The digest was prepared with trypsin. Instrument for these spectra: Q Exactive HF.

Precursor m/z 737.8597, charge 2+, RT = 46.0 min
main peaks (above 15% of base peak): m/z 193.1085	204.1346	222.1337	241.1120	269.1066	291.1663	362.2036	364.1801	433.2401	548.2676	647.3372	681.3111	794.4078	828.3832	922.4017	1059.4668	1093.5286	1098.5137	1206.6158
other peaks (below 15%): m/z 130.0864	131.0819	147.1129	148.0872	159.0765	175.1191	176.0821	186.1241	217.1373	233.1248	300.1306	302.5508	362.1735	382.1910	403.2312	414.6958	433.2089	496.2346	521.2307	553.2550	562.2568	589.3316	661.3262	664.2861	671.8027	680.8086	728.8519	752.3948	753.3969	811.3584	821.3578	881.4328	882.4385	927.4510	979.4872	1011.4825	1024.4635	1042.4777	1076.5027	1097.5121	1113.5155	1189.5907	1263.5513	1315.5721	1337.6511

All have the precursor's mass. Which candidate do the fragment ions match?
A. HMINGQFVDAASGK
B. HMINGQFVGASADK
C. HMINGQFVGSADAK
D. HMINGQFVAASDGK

HMINGQFVDAASGK, choice A. Counting the matched b and y ions gives 22 for A, 16 for B, 16 for C and 17 for D.

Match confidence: 0.99
Ions assigned: 130.0864 is y_1-17 | 131.0819 is AS-28 internal | 147.1129 is y_1 | 159.0765 is AS internal | 186.1241 is y_2-18 | 204.1346 is y_2 | 241.1120 is a_2 | 269.1066 is b_2 | 291.1663 is y_3 | 300.1306 is NGQ internal | 362.1735 is FVD internal | 362.2036 is y_4 | 364.1801 is b_3-18 | 382.1910 is b_3 | 414.6958 is b_7(2+) | 433.2089 is FVDA internal | 433.2401 is y_5 | 496.2346 is b_4 | 548.2676 is y_6 | 553.2550 is b_5 | 647.3372 is y_7 | 664.2861 is b_6-17 | 681.3111 is b_6 | 728.8519 is parent-18(2+) | 794.4078 is y_8 | 811.3584 is b_7-17 | 828.3832 is b_7 | 927.4510 is b_8 | 979.4872 is y_10 | 1024.4635 is b_9-18 | 1042.4777 is b_9 | 1076.5027 is y_11-17 | 1093.5286 is y_11 | 1113.5155 is b_10 | 1189.5907 is y_12-17 | 1206.6158 is y_12 | 1337.6511 is y_13